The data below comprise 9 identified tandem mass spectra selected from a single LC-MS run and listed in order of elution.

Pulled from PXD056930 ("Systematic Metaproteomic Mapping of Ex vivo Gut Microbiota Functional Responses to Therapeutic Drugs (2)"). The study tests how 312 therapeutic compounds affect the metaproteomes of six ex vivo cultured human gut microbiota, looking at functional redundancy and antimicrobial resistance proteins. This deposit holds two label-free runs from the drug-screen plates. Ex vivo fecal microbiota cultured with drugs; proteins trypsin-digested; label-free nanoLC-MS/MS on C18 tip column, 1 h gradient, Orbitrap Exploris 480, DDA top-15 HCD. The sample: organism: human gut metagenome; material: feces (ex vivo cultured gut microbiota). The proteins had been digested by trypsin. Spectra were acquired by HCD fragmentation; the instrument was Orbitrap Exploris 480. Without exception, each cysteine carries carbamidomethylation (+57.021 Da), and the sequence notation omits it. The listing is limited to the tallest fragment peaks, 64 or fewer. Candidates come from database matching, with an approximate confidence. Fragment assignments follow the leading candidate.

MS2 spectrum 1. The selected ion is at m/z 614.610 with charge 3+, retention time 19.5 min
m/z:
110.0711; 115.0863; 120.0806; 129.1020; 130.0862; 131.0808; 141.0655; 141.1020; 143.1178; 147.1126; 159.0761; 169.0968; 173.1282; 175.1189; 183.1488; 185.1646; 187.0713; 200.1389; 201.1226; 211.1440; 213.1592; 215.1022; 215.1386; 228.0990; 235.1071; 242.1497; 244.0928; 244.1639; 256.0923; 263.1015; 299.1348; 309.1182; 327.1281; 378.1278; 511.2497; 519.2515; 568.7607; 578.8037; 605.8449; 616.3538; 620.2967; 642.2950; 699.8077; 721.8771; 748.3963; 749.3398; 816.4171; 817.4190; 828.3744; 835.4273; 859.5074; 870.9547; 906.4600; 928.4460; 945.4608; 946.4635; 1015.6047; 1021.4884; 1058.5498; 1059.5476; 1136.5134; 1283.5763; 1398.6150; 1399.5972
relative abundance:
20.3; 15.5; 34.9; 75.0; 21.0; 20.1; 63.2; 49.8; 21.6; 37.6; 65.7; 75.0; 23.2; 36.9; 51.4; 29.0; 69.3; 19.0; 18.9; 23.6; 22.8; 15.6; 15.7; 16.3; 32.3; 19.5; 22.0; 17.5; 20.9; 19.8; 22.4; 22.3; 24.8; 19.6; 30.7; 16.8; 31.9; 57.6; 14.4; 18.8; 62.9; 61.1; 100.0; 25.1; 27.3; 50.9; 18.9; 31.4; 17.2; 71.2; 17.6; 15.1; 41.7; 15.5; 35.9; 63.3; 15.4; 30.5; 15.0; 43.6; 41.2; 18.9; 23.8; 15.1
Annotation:
175.1189  y1 +R
519.2515  y4 +ENT
620.2967  y5 +T
748.3963  y6 +K
835.4273  y7 +S
749.3398  y13++
828.3744  y15++ +GT
187.0713  b2 +AD
244.0928  b3 +G
817.4190  y7-H2O
327.1281  b4-H2O
159.0761  a2
378.1278  int(DFD)
120.0806  imm F
Best hit: ADGTIDFDDGSKTENTR
Conf.: near certain, 99%
Modified residues: none

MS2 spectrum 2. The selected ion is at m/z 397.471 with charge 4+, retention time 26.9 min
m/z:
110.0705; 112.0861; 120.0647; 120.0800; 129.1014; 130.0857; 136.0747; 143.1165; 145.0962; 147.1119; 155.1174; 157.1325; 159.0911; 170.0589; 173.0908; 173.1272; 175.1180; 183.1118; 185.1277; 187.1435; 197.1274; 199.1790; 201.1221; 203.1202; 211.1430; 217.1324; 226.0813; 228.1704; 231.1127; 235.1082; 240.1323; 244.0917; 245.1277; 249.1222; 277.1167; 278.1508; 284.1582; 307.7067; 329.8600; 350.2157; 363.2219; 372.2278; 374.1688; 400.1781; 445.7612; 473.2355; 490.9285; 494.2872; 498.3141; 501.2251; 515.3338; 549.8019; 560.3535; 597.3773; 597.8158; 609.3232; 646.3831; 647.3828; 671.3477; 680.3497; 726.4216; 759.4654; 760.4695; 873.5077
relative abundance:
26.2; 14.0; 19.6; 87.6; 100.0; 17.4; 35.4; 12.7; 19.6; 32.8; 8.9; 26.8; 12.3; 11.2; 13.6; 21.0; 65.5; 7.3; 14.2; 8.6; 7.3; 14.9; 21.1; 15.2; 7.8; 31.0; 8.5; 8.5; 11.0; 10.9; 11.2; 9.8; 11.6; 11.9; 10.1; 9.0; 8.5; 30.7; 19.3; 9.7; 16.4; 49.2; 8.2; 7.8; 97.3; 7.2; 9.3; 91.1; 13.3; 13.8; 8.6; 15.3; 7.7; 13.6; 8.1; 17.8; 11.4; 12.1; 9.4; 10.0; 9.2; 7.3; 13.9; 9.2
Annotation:
175.1180  y1 +R
515.3338  y4 +ALR
307.7067  y5++ +V
372.2278  y6++ +E
445.7612  y7++ +F
494.2872  y8++ +P
329.8600  y8+++
680.3497  y11++ +ENE
228.1704  b2 +VK
498.3141  y4-NH3
597.3773  y5-NH3
726.4216  y6-NH3
363.2219  y6-H2O++
549.8019  y9-H2O++
671.3477  y11-H2O++
211.1430  b2-NH3
157.1325  int(AL-CO)
185.1277  int(AL)
217.1324  int(PF-CO)
226.0813  int(EN-H2O)
244.0917  int(EN)
245.1277  int(PF)
249.1222  int(FE-CO)
277.1167  int(FE)
374.1688  int(EPF)
473.2355  int(PFEV)
501.2251  int(KENE)
112.0861  imm R-NH3
120.0800  imm F
Best hit: VKENEPFEVALRR
Conf.: near certain, 99%
Modified residues: none

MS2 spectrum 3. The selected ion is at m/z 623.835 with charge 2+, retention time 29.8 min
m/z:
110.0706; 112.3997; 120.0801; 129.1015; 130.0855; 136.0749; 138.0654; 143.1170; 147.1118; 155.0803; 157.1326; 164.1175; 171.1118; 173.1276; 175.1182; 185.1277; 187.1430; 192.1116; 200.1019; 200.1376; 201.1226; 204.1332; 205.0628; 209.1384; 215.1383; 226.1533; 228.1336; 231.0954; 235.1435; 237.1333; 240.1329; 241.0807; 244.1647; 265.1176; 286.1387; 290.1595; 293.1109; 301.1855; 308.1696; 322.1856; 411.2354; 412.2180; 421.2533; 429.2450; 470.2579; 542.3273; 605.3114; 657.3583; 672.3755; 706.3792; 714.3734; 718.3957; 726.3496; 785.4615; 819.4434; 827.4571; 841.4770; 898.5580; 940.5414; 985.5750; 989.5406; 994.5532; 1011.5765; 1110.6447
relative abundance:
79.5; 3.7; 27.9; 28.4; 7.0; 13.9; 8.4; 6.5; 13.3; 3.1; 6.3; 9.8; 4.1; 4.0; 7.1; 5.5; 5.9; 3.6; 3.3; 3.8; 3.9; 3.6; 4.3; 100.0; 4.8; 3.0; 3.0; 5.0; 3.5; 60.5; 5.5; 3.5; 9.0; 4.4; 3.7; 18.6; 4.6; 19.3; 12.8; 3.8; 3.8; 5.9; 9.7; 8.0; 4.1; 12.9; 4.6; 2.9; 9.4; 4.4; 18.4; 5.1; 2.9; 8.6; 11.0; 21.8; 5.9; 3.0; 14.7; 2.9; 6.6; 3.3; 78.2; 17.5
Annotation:
175.1182  y1 +R
672.3755  y6
785.4615  y7 +L
985.5750  y9 +SI
205.0628  b2 +M(ox)G
Best hit: M(ox)GGSILAQVAQR
Conf.: very likely, 90%
Modified residues: oxidation on M1
Likely also present: HVAILGDLQGPK [z=2] - y1 147.1118, b2 237.1333, y2 244.1647, y3 301.1855, b3 308.1696, b4 421.2533, y4 429.2450, y5 542.3273, y6 657.3583, y7 714.3734, y8 827.4571, y9 940.5414, y10 1011.5765, y11 1110.6447

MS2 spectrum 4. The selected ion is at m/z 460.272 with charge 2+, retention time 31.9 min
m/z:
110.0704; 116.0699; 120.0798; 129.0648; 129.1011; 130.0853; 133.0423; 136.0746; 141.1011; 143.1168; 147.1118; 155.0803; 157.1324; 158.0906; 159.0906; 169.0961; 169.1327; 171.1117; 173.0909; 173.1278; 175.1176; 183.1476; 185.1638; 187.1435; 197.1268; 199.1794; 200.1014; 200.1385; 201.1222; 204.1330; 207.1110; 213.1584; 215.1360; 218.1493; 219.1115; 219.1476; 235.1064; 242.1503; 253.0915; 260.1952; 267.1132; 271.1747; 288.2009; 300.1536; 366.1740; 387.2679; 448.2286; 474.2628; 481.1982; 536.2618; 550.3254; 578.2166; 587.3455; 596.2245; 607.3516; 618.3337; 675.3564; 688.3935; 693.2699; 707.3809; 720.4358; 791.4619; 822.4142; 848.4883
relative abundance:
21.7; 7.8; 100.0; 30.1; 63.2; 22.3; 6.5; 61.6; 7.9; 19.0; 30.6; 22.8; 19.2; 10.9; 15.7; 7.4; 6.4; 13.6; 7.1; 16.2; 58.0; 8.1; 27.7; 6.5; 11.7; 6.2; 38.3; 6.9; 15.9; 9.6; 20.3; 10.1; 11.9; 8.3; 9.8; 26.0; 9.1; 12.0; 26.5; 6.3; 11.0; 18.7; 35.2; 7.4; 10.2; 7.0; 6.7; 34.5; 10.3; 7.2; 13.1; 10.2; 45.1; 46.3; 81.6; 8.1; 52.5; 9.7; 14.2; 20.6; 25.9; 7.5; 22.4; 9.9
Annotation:
175.1176  y1 +R
288.2009  y2 +L
387.2679  y3 +V
550.3254  y4 +Y
607.3516  y5 +G
720.4358  y6 +L
848.4883  y8 +GA
129.0648  b2 +AG
200.1014  b3 +A
158.0906  y1-NH3
271.1747  y2-NH3
242.1503  int(GAL)
136.0746  imm Y
Best hit: AGALGYVLR
Conf.: near certain, 99%
Modified residues: none
Likely also present: DHLDDPVIGELR [z=3] - b2 253.0915, b3 366.1740, y4 474.2628, b4 481.1982, y5 587.3455, b5 596.2245

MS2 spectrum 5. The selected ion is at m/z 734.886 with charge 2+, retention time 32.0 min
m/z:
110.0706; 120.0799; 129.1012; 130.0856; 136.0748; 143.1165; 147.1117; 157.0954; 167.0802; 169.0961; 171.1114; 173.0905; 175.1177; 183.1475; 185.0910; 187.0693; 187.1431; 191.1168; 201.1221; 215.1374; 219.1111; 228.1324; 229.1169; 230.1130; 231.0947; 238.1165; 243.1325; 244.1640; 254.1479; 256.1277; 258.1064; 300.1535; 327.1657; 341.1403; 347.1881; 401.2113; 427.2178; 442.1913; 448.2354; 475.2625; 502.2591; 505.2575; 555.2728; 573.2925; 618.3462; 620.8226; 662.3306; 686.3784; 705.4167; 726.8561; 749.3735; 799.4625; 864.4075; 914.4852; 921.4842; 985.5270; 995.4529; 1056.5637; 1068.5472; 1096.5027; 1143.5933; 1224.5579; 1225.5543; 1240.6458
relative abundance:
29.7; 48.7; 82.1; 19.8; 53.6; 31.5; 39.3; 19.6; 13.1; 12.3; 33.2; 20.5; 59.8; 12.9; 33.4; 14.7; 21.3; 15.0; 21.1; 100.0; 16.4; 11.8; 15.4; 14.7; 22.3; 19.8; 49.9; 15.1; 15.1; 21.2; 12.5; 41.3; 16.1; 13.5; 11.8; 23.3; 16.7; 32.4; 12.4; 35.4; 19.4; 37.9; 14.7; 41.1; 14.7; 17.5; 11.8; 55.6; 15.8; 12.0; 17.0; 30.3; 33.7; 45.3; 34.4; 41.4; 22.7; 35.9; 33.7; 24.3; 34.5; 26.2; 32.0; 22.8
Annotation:
175.1177  y1 +R
401.2113  y3 +PE
502.2591  y4 +T
573.2925  y5 +A
686.3784  y6 +I
799.4625  y7 +I
914.4852  y8 +D
985.5270  y9 +A
1056.5637  y10 +A
1143.5933  y11 +S
1240.6458  y12 +P
620.8226  y12++
229.1169  b2 +LD
555.2728  b6
1068.5472  b11
201.1221  a2
230.1130  int(SAA)
238.1165  int(PSA-H2O)
256.1277  int(PSA)
258.1064  int(AAD)
327.1657  int(PSAA)
442.1913  int(PSAAD)
Best hit: LDPSAADIIATPER
Conf.: near certain, 99%
Modified residues: none
Likely also present: LEGATMDMLGTAEK [z=2] - y1 147.1117, b2 243.1325, b3 300.1535, y3 347.1881, y4 448.2354, y5 505.2575, y8 864.4075, y9 995.4529, y12 1224.5579

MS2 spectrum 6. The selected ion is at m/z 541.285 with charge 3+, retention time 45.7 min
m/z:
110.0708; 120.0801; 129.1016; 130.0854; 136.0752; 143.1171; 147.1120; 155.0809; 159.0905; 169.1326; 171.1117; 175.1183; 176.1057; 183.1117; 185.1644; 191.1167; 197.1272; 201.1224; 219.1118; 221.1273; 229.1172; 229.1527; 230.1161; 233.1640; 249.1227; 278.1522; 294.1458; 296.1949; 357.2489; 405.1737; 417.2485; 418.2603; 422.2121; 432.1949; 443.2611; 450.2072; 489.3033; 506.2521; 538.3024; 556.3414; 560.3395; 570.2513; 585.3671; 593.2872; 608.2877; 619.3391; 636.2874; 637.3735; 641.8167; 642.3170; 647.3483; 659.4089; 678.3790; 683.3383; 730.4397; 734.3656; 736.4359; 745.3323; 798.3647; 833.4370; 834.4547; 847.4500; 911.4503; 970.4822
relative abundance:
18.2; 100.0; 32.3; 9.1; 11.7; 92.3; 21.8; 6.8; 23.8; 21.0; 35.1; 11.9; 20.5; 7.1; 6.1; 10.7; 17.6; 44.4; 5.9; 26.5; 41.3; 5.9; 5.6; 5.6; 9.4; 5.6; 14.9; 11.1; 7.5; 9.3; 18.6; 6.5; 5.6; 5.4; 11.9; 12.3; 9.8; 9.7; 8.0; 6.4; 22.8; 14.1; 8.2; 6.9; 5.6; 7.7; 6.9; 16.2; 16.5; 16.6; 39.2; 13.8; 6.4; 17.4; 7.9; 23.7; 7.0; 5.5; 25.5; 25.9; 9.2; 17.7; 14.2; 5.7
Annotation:
147.1120  y1 +K
418.2603  y4 +SAL
489.3033  y5 +A
560.3395  y6 +A
659.4089  y7 +V
730.4397  y8 +A
745.3323  b7
129.1016  y1-H2O
130.0854  y1-NH3
201.1224  y4-NH3++
120.0801  imm F
Best hit: STQEAVEFAVAASALK
Conf.: very likely, 90%
Modified residues: none

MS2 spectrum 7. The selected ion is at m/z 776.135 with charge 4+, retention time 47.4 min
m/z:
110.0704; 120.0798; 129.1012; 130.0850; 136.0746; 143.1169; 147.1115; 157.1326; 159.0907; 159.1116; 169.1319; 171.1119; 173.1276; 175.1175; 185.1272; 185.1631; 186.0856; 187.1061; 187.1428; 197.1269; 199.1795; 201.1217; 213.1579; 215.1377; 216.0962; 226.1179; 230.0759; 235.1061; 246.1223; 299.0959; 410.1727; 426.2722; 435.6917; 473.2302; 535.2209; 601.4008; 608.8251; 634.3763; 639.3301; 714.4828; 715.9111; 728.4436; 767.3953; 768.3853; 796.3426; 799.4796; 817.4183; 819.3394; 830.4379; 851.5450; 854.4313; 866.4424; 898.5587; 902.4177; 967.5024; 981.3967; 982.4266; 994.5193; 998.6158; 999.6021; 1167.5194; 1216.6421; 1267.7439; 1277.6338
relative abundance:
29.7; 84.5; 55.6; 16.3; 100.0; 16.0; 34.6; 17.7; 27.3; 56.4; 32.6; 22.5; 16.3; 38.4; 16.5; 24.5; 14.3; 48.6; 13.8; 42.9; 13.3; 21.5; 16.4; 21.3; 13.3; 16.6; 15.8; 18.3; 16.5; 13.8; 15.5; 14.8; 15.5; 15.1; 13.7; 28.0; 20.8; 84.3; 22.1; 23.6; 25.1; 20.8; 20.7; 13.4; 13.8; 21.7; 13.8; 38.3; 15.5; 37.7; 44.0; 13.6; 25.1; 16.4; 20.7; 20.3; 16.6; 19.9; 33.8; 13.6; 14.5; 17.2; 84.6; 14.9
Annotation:
175.1175  y1 +R
601.4008  y5
714.4828  y6 +L
851.5450  y7 +H
426.2722  y7++
998.6158  y8 +F
1267.7439  y11 +PTA
634.3763  y11++
715.9111  y12++ +Y
187.1061  b2 +VS
982.4266  b9
1167.5194  b11 +GQ
159.1116  a2
173.1276  int(LS-CO)
186.0856  int(AN)
201.1217  int(LS)
216.0962  int(QS)
230.0759  int(ND)
535.2209  int(PNDHA)
110.0704  imm H
120.0798  imm F
136.0746  imm Y
Best hit: VSPNDHANFGQSTNDSYPTAFHLSLILR
Conf.: very likely, 90%
Modified residues: none

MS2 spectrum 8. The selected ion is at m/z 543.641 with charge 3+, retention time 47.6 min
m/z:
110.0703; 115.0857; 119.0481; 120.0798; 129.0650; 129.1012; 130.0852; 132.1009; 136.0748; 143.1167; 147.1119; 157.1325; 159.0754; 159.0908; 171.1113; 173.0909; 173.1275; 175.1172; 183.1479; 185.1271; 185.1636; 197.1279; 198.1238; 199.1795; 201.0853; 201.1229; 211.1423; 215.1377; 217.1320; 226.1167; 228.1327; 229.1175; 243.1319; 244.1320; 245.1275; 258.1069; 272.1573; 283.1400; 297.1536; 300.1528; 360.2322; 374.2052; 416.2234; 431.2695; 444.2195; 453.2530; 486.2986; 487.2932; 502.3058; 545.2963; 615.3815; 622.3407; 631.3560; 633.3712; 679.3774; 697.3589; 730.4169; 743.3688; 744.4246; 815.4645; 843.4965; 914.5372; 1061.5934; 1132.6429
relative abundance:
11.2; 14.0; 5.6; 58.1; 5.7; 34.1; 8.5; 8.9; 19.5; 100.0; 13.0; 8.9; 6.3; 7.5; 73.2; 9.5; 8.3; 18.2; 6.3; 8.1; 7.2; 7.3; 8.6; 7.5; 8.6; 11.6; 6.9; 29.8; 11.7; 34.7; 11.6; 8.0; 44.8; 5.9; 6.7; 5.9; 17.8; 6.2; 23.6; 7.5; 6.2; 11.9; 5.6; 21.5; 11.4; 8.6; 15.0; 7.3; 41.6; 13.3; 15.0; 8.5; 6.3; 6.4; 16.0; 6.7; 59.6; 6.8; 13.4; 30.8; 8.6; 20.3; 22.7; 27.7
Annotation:
147.1119  y1 +K
360.2322  y3 +GR
431.2695  y4 +A
502.3058  y5 +A
615.3815  y6 +I
744.4246  y7 +E
815.4645  y8 +A
914.5372  y9 +V
1061.5934  y10 +F
1132.6429  y11 +A
679.3774  y13++ +PQ
453.2530  y13+++
171.1113  b2 +GI
272.1573  b3 +T
129.1012  y1-H2O
130.0852  y1-NH3
622.3407  y12-NH3++
697.3589  b7-H2O
143.1167  a2
129.0650  int(AG)
157.1325  int(IA-CO)
173.0909  int(AE-CO)
185.1271  int(IA)
197.1279  int(IT-H2O)
198.1238  int(PQ-CO)
201.0853  int(AE)
215.1377  int(IT)
226.1167  int(PQ)
243.1319  int(EI)
297.1536  int(PQA)
300.1528  int(VAE)
444.2195  int(PQAF)
120.0798  imm F
Best hit: GITPQAFVAEIAAGRK
Conf.: near certain, 99%
Modified residues: none

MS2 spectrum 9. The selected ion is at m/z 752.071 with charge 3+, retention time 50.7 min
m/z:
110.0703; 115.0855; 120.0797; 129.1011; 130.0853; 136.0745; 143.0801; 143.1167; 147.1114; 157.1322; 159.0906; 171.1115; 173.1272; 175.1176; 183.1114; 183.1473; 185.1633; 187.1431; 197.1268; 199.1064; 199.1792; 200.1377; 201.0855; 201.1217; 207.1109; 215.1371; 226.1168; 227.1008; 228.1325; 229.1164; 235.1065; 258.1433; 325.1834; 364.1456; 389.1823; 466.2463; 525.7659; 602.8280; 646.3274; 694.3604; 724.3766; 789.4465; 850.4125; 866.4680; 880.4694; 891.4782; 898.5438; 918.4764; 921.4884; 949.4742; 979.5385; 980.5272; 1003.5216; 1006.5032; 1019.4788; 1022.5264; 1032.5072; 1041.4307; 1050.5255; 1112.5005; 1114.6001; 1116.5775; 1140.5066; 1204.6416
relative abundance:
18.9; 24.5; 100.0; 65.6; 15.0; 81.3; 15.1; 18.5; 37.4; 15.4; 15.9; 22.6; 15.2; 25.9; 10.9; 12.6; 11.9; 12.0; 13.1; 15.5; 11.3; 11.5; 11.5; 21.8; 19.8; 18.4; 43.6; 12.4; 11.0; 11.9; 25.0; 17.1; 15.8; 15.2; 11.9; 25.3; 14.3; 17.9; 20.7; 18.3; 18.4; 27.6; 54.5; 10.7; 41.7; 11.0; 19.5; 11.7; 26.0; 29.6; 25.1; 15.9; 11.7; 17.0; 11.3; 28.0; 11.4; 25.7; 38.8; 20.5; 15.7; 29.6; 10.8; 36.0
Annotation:
147.1114  y1 +K
724.3766  y6
880.4694  y8 +GV
979.5385  y9 +V
1204.6416  y11 +PQ
602.8280  y11++
646.3274  b6
850.4125  b8 +FG
949.4742  b9 +V
1050.5255  b10 +T
525.7659  b10++
129.1011  y1-H2O
130.0853  y1-NH3
258.1433  y2-H2O
694.3604  y13-NH3++
1032.5072  b10-H2O
921.4884  a9
1022.5264  a10
228.1325  int(VAG)
325.1834  int(PQV)
120.0797  imm F
Best hit: RFDVAGFGVTPQVGVLFTSEK
Conf.: very likely, 90%
Modified residues: none